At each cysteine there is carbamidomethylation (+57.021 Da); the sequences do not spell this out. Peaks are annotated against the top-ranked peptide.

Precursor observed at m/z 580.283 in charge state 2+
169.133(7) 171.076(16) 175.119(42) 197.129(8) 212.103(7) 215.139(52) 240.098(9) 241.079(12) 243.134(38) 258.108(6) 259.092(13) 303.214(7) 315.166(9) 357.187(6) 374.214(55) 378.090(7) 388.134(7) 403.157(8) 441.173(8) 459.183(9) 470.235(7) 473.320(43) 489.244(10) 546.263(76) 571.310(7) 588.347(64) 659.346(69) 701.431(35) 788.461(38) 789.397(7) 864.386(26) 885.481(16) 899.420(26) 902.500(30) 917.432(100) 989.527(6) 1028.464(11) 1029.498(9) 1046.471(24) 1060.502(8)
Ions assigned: 175.119 y(1), 374.214 y(3), 489.244 y(4), 546.263 y(5), 659.346 y(6), 917.432 y(8), 1046.471 y(9), 243.134 b(2), 357.187 y(3)-NH3, 899.420 y(8)-H2O, 1028.464 y(9)-H2O, 215.139 a(2), 241.079 EE-H2O internal, 259.092 EE internal, 388.134 EEE internal
Candidate sequences: {"IEEELGDQAR": "99%"}
Mods: none; Calculated mass: 1158.5517 Da; Bond coverage: 7 of 9; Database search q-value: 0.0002

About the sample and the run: The sample: organism: Carassius carassius. Cleaved with trypsin. The instrument was Q Exactive.